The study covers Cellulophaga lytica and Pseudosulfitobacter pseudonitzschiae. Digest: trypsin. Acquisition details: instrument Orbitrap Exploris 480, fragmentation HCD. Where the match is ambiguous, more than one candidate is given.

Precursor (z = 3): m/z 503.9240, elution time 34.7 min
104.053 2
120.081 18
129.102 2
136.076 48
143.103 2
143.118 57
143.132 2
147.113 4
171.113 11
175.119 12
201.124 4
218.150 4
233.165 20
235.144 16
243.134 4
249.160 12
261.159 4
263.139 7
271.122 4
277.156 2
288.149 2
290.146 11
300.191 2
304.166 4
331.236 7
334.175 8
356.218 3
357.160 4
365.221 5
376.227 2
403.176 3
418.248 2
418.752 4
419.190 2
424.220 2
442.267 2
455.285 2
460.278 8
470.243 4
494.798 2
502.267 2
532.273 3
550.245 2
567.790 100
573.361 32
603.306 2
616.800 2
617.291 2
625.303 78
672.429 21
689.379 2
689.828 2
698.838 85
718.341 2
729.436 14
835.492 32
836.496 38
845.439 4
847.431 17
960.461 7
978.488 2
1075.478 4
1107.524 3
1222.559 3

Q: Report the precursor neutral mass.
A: Mass (neutral) 1508.750 Da, computed as (m/z − 1.00728) × 3.

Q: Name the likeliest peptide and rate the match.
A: IFDMRPFAIEDR
ID confidence: 0.99

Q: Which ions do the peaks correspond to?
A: M immonium 104.053, F immonium 120.081, y1 175.119, a2 233.165, int IE 243.134, b2 261.159, int MR 288.149, y2 290.146, int DMR 403.176, y3 419.190, y7++ 424.220, y8++ 502.267, y4 532.273, int FDMR 550.245, y9++ 567.790, y5 603.306, y10++ 625.303, y11-H2O++ 689.828, y11++ 698.838, y7 847.431, b8 978.488

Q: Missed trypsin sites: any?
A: There are none.

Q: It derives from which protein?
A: S-adenosylmethionine synthase (metK, F0RD84, Cellulophaga lytica), residues 347 to 358.